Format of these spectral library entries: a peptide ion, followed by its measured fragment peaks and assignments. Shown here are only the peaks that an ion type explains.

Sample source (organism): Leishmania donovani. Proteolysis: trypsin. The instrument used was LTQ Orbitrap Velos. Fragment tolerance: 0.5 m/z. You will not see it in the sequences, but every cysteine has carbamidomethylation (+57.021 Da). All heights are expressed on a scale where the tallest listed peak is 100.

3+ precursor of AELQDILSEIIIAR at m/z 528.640
246.1,16% y2+
314.1,6% b3+
359.2,26% y3+
472.4,100% y4+
585.4,7% y5+
670.4,15% b6+
783.4,5% b7+
801.4,4% y7+
852.5,4% b8-H2O+
914.6,7% y8+
999.5,16% b9+
1112.6,4% b10+
Reliability: near certain, 99%

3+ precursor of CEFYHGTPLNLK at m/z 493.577
147.1,8% y1+
260.3,5% y2+
262.1,22% a2+
272.1,6% b2-H2O+
273.1,9% b2-NH3+
290.1,23% b2+
374.3,9% y3+
437.1,8% b3+
440.4,12% y8++ or y11+++
448.3,27% b7++
584.4,100% y5+
595.4,15% y10++
600.2,7% b4+
685.5,13% y6+
724.5,18% y7-H2O+
737.3,5% b5+
742.5,38% y7+
Reliability: near certain, 99%

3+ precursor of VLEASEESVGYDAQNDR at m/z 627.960
213.2,16% b2+
324.2,9% b3-H2O+
404.1,44% y3+
414.3,8% b8-H2O++
482.3,9% b5-H2O+
500.3,9% b5+
532.3,65% y4+
603.3,44% y5+
718.4,100% y6+
827.4,54% b8-H2O+
835.5,12% y15++
845.5,46% b8+
881.5,24% y7+
921.4,9% y8-NH3+
938.4,85% y8+
983.5,9% b10-H2O+
1001.6,30% b10+
1037.5,11% y9+
Reliability: near certain, 99%

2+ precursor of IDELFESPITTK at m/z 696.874
211.1,3% b2-H2O+
229.1,9% b2+
248.1,6% y2+
330.2,2% a3+
331.3,4% y3-H2O+
340.1,6% b3-H2O+
349.2,14% y3+
358.2,30% b3+
443.3,8% a4+
471.4,14% b4+
559.4,32% y5+
590.4,6% a5+
600.3,10% b5-H2O+
618.4,11% b5+
646.5,78% y6+
719.5,13% a6+
729.3,5% b6-H2O+
747.3,20% b6+
757.4,6% y7-H2O+
758.2,3% y7-H2O+ iso1
775.5,78% y7+
816.5,4% b7-H2O+
834.5,11% b7+
904.4,5% y8-H2O+
913.5,3% b8-H2O+
922.5,100% y8+
1035.7,17% y9+
1036.7,3% y9+ iso1
1044.7,6% b9+
1145.6,3% b10+
1164.7,20% y10+
Reliability: near certain, 99%

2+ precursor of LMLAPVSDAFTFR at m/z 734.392
217.1,5% a2+
245.1,10% b2+
358.2,11% b3+
401.3,7% a4+
423.3,4% y3+
429.2,12% b4+
498.4,3% a5+
570.4,4% y4+
597.4,3% a6+
625.5,2% b6+
641.5,2% y5+
756.5,3% y6+
843.4,7% y7+
942.5,4% y8+
1039.5,100% y9+
1045.6,3% b10+
1110.6,14% y10+
1223.7,8% y11+
1224.7,2% y11+ iso1
Reliability: near certain, 99%